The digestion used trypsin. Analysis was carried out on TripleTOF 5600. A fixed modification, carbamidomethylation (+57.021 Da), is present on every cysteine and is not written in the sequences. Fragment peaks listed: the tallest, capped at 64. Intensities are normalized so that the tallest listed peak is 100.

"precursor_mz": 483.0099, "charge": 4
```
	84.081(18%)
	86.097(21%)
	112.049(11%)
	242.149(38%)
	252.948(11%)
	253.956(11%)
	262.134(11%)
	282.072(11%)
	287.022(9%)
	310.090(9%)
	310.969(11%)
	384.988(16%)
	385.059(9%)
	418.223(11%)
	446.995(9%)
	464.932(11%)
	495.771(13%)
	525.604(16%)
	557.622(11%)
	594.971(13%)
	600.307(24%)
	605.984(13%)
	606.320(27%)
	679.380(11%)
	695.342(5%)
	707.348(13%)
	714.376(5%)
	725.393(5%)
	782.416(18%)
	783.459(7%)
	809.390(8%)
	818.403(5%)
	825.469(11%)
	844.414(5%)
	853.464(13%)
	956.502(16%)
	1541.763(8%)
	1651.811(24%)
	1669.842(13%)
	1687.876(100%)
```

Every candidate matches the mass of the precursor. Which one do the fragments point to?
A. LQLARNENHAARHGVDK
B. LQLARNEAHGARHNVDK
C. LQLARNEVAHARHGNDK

Choice A, LQLARNENHAARHGVDK. How many b and y ions does each candidate match? 10 for A, 6 for B and 6 for C.

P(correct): 99%
Labelled peaks:
84.081 → immonium K-NH3
86.097 → immonium L/I
242.149 → b2
418.223 → y4
495.771 → y9 2+
525.604 → y14 3+
594.971 → b16 3+
605.984 → y16 3+
606.320 → y16 3+ 13C
679.380 → b6-NH3
782.416 → y7
825.469 → b7
853.464 → y8
1669.842 → y15-H2O
1687.876 → y15